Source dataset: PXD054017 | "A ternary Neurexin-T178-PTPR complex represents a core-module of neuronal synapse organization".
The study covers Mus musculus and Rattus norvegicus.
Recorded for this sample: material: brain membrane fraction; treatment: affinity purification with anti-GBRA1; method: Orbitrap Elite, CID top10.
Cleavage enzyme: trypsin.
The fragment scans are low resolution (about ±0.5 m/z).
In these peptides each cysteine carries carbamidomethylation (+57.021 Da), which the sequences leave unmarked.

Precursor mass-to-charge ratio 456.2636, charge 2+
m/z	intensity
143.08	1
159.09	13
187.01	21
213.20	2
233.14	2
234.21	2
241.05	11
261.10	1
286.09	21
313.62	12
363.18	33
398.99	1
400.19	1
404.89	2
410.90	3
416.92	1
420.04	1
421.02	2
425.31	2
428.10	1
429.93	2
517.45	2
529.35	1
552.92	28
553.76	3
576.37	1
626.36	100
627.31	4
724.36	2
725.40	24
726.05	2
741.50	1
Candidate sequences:
1. SVVPEK(+27.99)PK - low
2. SVVPEKPK(+27.99) - low
Species: Mus musculus; Precursor neutral mass: 910.513 Da
Identified fragments, taking the likeliest candidate:
143.08	1	none
159.09	13	a2
187.01	21	b2
213.20	2	none
233.14	2	none
234.21	2	none
241.05	11	none
261.10	1	none
286.09	21	b3
313.62	12	y5++
363.18	33	y6++
398.99	1	none
400.19	1	none
404.89	2	none
410.90	3	none
416.92	1	none
420.04	1	none
421.02	2	none
425.31	2	none
428.10	1	none
429.93	2	none
517.45	2	none
529.35	1	none
552.92	28	none
553.76	3	none
576.37	1	none
626.36	100	y5
627.31	4	y5 iso1
724.36	2	none
725.40	24	y6
726.05	2	none
741.50	1	none